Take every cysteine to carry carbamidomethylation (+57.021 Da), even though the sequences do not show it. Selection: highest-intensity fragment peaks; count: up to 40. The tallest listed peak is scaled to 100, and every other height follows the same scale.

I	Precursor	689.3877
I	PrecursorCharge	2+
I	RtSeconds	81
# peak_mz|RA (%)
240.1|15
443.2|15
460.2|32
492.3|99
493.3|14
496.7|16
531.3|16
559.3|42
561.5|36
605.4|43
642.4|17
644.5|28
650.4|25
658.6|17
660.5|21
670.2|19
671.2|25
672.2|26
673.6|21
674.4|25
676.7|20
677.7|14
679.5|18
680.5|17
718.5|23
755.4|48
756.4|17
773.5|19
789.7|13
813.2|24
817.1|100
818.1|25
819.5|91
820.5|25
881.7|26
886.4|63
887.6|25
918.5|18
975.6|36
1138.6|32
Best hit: [Delta:H(2)C(2)]-VNYGVTLLPTFK - 85%
Mods: an acetaldehyde adduct on the N-terminus; Calculated monoisotopic mass: 1376.7704 Da; Intensity explained: 56%; Bonds covered: 7 of 11; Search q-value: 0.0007; Neutral mass: 1376.761 Da
Fragment matches: 492.3: y4; 819.5: y7; 886.4: b8; 755.4: b7-H2O; 605.4: y5; 559.3: b5; 975.6: y9; 1138.6: y10; 460.2: b4; 820.5: y7 M+1; 887.6: b8 M+1; 718.5: y6; 773.5: b7; 918.5: y8; 642.4: b6-H2O; 531.3: a5; 240.1: b2; 443.2: b4-NH3; 493.3: y4 M+1

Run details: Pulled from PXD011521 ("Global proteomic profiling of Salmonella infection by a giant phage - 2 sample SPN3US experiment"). The digest was prepared with trypsin. The experiment used LTQ Orbitrap Velos as its mass spectrometer. Fragment m/z values are accurate only to about 0.5.